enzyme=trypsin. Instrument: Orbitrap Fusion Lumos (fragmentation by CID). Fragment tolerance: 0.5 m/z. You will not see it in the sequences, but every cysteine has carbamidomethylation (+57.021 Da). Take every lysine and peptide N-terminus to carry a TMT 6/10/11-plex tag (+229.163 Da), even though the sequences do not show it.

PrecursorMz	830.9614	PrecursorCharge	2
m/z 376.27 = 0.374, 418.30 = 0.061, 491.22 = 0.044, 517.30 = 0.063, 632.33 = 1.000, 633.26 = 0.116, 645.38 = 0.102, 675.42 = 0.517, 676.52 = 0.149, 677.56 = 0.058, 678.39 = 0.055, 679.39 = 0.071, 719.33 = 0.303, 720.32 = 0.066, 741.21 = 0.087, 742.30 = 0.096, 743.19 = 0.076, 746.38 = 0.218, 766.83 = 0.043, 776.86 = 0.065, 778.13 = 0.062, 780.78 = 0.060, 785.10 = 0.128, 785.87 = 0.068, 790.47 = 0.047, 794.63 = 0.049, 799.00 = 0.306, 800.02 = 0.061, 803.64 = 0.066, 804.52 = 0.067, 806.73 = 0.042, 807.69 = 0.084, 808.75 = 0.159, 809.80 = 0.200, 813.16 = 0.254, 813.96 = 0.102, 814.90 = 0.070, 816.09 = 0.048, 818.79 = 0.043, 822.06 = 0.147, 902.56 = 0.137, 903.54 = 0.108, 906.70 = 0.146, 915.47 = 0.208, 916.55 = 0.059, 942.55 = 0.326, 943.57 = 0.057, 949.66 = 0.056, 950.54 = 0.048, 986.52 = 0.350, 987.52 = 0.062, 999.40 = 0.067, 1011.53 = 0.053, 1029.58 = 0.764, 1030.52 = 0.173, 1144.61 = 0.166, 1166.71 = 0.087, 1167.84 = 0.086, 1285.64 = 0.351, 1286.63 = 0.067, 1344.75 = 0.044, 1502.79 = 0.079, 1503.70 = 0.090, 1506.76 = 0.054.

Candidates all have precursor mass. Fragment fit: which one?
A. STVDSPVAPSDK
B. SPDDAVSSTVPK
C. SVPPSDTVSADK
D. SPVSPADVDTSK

Which one? A, STVDSPVAPSDK. Ion types: b and y; matched: 16 for A, 4 for B, 4 for C and 5 for D.

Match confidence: very strong, 99%
Peak labels:
  376.27 y1
  418.30 b2
  491.22 y2
  517.30 b3
  632.33 b4
  633.26 b4 isotope
  675.42 y4
  676.52 y4 isotope
  719.33 b5
  720.32 b5 isotope
  746.38 y5
  822.06 parent-H2O^2+
  915.47 b7
  916.55 b7 isotope
  942.55 y7
  943.57 y7 isotope
  986.52 b8
  987.52 b8 isotope
  1011.53 y8-H2O
  1029.58 y8
  1030.52 y8 isotope
  1144.61 y9
  1285.64 b11
  1286.63 b11 isotope
  1344.75 y11